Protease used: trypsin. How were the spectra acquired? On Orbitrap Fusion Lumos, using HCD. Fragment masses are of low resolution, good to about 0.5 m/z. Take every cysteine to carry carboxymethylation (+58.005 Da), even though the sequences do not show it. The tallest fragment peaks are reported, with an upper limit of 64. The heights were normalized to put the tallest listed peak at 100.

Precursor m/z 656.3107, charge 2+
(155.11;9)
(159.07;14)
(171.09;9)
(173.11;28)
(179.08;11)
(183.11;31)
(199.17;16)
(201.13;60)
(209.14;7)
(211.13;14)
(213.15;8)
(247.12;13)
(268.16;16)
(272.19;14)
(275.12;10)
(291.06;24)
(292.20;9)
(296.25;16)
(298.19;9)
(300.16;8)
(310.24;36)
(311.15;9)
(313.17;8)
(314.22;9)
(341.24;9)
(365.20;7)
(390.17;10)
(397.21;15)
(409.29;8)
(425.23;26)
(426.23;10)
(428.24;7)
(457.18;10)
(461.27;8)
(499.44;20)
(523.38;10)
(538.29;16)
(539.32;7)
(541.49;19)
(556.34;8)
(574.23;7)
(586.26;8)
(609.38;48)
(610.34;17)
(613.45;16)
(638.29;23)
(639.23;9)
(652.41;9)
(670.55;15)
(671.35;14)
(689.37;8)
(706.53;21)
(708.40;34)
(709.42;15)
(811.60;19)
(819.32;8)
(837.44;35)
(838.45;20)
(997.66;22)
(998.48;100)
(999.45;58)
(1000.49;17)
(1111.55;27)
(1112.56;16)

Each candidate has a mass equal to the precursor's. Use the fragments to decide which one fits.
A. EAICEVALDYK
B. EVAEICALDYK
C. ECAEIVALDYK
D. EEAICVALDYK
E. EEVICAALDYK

Candidate A.

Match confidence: 0.99
Peak identities: 173.11 = a2, 183.11 = b2-H2O, 201.13 = b2, 296.25 = b3-H2O or y5-H2O²⁺, 310.24 = y2, 314.22 = b3, 425.23 = y3, 426.23 = y3 M+1, 457.18 = b4-H2O, 538.29 = y4, 539.32 = y4 M+1, 556.34 = y9²⁺, 586.26 = b5-H2O, 609.38 = y5, 610.34 = y5 M+1, 708.40 = y6, 709.42 = y6 M+1, 837.44 = y7, 838.45 = y7 M+1, 998.48 = y8, 999.45 = y8 M+1, 1111.55 = y9, 1112.56 = y9 M+1